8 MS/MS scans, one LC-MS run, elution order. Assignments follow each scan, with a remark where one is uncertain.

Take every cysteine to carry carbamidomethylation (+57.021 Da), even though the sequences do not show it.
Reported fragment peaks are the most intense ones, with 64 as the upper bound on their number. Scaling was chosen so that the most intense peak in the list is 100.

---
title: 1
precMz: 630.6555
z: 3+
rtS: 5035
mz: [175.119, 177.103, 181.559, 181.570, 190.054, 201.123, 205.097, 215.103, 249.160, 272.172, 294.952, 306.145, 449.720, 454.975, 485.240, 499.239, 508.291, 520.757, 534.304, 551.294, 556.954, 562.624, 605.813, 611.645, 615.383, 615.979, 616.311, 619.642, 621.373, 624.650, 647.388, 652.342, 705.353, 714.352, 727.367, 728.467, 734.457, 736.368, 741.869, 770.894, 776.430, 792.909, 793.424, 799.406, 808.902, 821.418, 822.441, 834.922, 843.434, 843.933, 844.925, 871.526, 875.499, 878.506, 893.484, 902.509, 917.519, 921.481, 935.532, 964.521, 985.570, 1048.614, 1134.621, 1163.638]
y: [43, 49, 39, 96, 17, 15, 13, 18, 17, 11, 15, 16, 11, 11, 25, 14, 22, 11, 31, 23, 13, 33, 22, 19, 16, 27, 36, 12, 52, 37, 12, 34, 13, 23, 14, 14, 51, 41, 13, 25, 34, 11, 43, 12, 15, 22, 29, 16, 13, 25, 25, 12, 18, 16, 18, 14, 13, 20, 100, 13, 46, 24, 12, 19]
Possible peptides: unknown

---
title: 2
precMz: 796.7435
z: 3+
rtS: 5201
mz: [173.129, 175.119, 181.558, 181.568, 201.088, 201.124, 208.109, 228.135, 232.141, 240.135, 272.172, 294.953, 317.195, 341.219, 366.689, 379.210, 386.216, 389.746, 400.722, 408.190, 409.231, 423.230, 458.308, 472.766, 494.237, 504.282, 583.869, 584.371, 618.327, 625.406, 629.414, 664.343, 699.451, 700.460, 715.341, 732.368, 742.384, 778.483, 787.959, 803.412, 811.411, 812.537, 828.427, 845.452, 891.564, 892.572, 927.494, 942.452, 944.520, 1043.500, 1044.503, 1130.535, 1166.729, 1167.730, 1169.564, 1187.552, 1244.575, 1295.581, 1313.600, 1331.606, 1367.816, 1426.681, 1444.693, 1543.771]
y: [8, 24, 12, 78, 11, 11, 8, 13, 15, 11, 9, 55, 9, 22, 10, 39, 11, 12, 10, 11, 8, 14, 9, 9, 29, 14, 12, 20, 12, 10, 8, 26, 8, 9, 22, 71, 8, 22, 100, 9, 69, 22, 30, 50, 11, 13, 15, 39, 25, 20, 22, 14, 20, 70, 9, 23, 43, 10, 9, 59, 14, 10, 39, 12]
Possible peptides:
- K(ac)GLYNNIVLSGGSTMFK(ac)DFGR 90%
Modifications: acetylation on K1 and acetylation on K17; Theoretical neutral mass: 2387.1944 Da
Labelled peaks: 173.129 [internal LS-CO], 175.119 [y1+], 201.124 [internal LS], 228.135 [b2+], 232.141 [y2+], 341.219 [b3+], 366.689 [b6++], 379.210 [y3+], 423.230 [b7++], 472.766 [b8++], 494.237 [y4+], 504.282 [b4+], 618.327 [b5+], 664.343 [y5+], 715.341 [b6-NH3+], 732.368 [b6+], 811.411 [y6+], 828.427 [b7-NH3+], 845.452 [b7+], 927.494 [b8-NH3+], 942.452 [y7+], 944.520 [b8+], 1043.500 [y8+], 1044.503 [y8+ 13C], 1130.535 [y9+], 1187.552 [y10+], 1244.575 [y11+], 1313.600 [y12-H2O+], 1331.606 [y12+], 1426.681 [y13-H2O+], 1444.693 [y13+], 1543.771 [y14+]

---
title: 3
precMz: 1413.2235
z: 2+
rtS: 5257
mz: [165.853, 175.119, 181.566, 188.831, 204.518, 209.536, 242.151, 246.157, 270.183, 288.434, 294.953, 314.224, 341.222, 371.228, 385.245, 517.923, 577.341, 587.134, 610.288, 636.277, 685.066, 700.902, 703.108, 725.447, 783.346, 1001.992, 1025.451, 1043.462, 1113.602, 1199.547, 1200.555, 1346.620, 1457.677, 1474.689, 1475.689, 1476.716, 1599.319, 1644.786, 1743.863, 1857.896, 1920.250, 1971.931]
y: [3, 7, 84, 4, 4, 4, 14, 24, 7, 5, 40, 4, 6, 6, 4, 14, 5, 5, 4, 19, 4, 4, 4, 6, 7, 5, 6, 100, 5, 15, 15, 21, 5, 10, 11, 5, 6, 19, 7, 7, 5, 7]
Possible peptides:
- LQVK(ac)TLENNVK(ac)QFGVPYFGMSDAR 90%
Modifications: acetylation on K4 and acetylation on K11; Theoretical neutral mass: 2824.4218 Da
Labelled peaks: 175.119 [y1+], 242.151 [b2+], 246.157 [y2+], 270.183 [internal VK(ac)], 341.222 [b3+], 371.228 [internal VK(ac)T], 385.245 [internal K(ac)TL], 636.277 [y6+], 725.447 [b6+], 783.346 [y7+], 1025.451 [y9-H2O+], 1043.462 [y9+], 1199.547 [y11+], 1200.555 [y11+ 13C], 1346.620 [y12+], 1474.689 [y13+], 1475.689 [y13+ 13C], 1644.786 [y14+], 1743.863 [y15+], 1857.896 [y16+], 1971.931 [y17+]

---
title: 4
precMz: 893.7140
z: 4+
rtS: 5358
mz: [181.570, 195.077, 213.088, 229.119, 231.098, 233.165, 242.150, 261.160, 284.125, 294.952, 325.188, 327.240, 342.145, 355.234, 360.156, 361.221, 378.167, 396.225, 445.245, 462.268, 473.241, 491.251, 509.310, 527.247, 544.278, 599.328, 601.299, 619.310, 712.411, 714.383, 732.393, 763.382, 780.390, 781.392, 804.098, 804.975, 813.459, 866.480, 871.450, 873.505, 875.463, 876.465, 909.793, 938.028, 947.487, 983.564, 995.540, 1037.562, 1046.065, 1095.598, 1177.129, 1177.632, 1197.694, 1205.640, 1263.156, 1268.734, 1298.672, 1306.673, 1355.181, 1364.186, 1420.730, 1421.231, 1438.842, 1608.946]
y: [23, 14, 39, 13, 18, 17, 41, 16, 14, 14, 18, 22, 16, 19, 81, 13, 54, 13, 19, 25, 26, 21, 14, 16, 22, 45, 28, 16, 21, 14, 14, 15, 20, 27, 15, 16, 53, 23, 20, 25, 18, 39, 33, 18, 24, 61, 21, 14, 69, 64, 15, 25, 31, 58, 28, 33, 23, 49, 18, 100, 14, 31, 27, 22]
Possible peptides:
- ETFLAGLIDSDGYVTDEHGIK(ac)ATIK(ac)TIHTSVR 90%
Modifications: acetylation on K21 and acetylation on K25; Theoretical neutral mass: 3570.8206 Da
Labelled peaks: 213.088 [b2-H2O+], 229.119 [internal ID], 231.098 [b2+], 233.165 [internal FL-CO], 242.150 [internal K(ac)A], 261.160 [internal FL], 355.234 [internal IK(ac)A], 360.156 [b3-H2O+], 361.221 [y3+], 378.167 [b3+], 445.245 [y4-NH3+], 462.268 [y4+], 473.241 [b4-H2O+], 491.251 [b4+], 544.278 [b5-H2O+], 599.328 [y5+], 601.299 [b6-H2O+], 619.310 [b6+], 712.411 [y6+], 714.383 [b7-H2O+], 732.393 [b7+], 804.098 [y21+++], 804.975 [y14++], 813.459 [y7+], 871.450 [y23+++], 873.505 [y15++], 909.793 [y24+++], 938.028 [y16++], 947.487 [y25+++], 983.564 [y8+], 995.540 [y17++], 1037.562 [y18-NH3++], 1046.065 [y18++], 1095.598 [y19++], 1177.129 [y20++], 1177.632 [y20++ 13C], 1197.694 [y10+], 1205.640 [y21++], 1263.156 [y22++], 1268.734 [y11+], 1306.673 [y23++], 1355.181 [y24-H2O++], 1364.186 [y24++], 1420.730 [y25++], 1421.231 [y25++ 13C], 1438.842 [y12+], 1608.946 [y14+]

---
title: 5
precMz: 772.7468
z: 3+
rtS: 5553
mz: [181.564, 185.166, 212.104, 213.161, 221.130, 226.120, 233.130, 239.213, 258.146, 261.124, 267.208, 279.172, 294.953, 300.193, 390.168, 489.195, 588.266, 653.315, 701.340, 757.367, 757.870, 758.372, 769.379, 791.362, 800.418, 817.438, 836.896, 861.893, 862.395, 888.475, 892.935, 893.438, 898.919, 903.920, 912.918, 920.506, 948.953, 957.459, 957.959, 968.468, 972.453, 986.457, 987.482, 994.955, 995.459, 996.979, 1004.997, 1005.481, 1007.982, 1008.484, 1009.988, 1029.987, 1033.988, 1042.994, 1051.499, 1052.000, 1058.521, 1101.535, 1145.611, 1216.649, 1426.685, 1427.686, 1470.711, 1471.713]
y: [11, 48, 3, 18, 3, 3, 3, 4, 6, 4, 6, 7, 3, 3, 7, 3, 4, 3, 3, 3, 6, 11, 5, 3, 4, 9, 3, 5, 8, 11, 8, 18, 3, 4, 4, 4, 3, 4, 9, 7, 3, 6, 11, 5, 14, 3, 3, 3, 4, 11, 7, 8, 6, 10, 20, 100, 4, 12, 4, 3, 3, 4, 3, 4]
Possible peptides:
- SK(ac)PMPVASFIAGTVAGQMK(ac)GVR 35%
Labelled peaks: 258.146 [b2+], 800.418 [y7-NH3+], 817.438 [y7+], 888.475 [y8+], 1145.611 [y11+], 1216.649 [y12+]

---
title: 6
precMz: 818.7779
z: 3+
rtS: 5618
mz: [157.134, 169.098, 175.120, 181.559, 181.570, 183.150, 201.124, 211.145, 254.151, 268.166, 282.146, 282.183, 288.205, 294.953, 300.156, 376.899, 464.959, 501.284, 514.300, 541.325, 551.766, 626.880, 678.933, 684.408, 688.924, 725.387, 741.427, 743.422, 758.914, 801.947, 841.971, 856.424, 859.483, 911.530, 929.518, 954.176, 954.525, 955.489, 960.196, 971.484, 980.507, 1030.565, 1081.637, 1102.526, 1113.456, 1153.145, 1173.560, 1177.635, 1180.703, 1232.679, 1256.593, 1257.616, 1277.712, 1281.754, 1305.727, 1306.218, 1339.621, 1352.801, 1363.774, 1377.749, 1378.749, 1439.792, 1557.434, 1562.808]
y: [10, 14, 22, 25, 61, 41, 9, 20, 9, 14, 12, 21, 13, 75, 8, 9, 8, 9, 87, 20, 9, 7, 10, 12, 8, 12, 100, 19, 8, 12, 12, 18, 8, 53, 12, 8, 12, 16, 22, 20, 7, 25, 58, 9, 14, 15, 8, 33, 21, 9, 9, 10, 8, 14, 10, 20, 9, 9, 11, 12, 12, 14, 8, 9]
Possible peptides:
- LPAASLGDMVM(ox)ATVK(ac)K(ac)GK(ac)PELR 85%
Modifications: oxidation on M11, acetylation on K15, acetylation on K16 and acetylation on K18; Theoretical neutral mass: 2453.3022 Da
Labelled peaks: 169.098 [internal PA], 175.120 [y1+], 183.150 [a2+], 201.124 [internal SL], 211.145 [b2+], 268.166 [internal K(ac)P], 282.183 [b3+], 288.205 [y2+], 514.300 [y4+], 541.325 [y8++], 684.408 [y5+], 725.387 [b8+], 741.427 [y6+], 856.424 [b9+], 911.530 [y7+], 955.489 [b10+], 1081.637 [y8+], 1102.526 [b11+], 1173.560 [b12+], 1180.703 [y9+], 1256.593 [b13-H2O+], 1281.754 [y10+], 1352.801 [y11+]

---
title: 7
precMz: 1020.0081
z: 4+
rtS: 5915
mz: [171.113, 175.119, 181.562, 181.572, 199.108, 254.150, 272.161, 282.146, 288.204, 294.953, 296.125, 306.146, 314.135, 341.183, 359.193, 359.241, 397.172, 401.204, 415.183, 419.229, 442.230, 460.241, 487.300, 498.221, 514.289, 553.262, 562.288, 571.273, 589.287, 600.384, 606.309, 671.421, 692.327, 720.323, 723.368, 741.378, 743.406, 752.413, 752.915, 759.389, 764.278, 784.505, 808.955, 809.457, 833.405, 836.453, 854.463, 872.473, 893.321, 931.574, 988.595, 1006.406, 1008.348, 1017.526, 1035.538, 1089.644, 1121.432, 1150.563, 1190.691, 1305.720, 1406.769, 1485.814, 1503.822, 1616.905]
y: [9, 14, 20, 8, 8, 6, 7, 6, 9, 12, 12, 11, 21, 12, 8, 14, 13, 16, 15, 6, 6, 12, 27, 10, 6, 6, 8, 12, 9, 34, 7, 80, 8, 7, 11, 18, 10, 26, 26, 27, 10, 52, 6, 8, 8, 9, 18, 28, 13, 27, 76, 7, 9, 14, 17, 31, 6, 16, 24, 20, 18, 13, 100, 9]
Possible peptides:
- STK(ac)TEK(ac)LYDPTESSM(ox)DELTGFLPTDTTGFIAIQAIR 90%
Modifications: acetylation on K3, acetylation on K6 and oxidation on M15; Theoretical neutral mass: 4075.9824 Da
Labelled peaks: 171.113 [internal PT-CO], 175.119 [y1+], 199.108 [internal PT], 254.150 [internal TK(ac)-H2O], 272.161 [internal TK(ac)], 288.204 [y2+], 296.125 [internal DPT-H2O], 306.146 [internal TGF], 314.135 [internal DPT], 341.183 [b3-H2O+], 359.193 [b3+], 359.241 [y3+], 401.204 [internal K(ac)TE], 415.183 [internal PTES], 419.229 [internal LTGF], 442.230 [b4-H2O+], 460.241 [b4+], 487.300 [y4+], 514.289 [internal TEK(ac)L], 562.288 [internal K(ac)LYD], 571.273 [b5-H2O+], 589.287 [b5+], 600.384 [y5+], 671.421 [y6+], 741.378 [b6-H2O+], 743.406 [y14-H2O++], 752.413 [y14++], 752.915 [y14++ 13C], 759.389 [b6+], 784.505 [y7+], 808.955 [y15++], 809.457 [y15++ 13C], 854.463 [b7-H2O+], 872.473 [b7+], 931.574 [y8+], 988.595 [y9+], 1017.526 [b8-H2O+], 1035.538 [b8+], 1089.644 [y10+], 1150.563 [b9+], 1190.691 [y11+], 1305.720 [y12+], 1406.769 [y13+], 1485.814 [y14-H2O+], 1503.822 [y14+], 1616.905 [y15+]

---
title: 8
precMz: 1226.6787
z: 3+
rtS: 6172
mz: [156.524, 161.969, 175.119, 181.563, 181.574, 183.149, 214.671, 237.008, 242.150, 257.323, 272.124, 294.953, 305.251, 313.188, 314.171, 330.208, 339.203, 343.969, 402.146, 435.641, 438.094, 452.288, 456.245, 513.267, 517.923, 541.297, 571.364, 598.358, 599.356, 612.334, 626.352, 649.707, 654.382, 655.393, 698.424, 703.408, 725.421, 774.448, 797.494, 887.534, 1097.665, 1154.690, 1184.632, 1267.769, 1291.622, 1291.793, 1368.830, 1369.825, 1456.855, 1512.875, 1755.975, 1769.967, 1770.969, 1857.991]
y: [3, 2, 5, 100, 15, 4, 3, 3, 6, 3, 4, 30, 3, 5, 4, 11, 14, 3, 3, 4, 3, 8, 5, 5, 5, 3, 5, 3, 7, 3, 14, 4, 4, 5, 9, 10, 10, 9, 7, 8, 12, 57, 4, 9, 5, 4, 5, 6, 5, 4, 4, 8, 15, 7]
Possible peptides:
- LAEAAK(ac)VPLQLFVVANDSPCGSTIGPILASK(ac)TGIR 40%
Labelled peaks: 175.119 [y1+], 272.124 [internal AEA], 313.188 [internal AAK(ac)], 314.171 [b3+], 339.203 [internal PLQ], 402.146 [internal SPCG], 452.288 [internal PLQL], 456.245 [b5+], 598.358 [a6+], 599.356 [y5-NH3+], 626.352 [b6+], 698.424 [internal PLQLFV], 703.408 [y6+], 725.421 [b7+], 774.448 [y7+], 887.534 [y8+], 1097.665 [y10+], 1154.690 [y11+], 1267.769 [y12+], 1368.830 [y13+], 1369.825 [y13+ 13C], 1512.875 [y15+], 1769.967 [y17+], 1770.969 [y17+ 13C]

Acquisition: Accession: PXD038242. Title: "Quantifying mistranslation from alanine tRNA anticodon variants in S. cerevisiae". organism=Saccharomyces cerevisiae. Bead-beating lysis, reduction/alkylation, LysC digestion (or Sulfo-NHS acetylation plus trypsin for Lys variants), C18 stage-tip desalting; C18 nanoLC 95-min gradient, Orbitrap Eclipse data-dependent HCD MS/MS. Sample details: material: cells; medium: medium lacking leucine and uracil. Cleaved with trypsin. Fragmentation: HCD; instrument: Orbitrap Eclipse.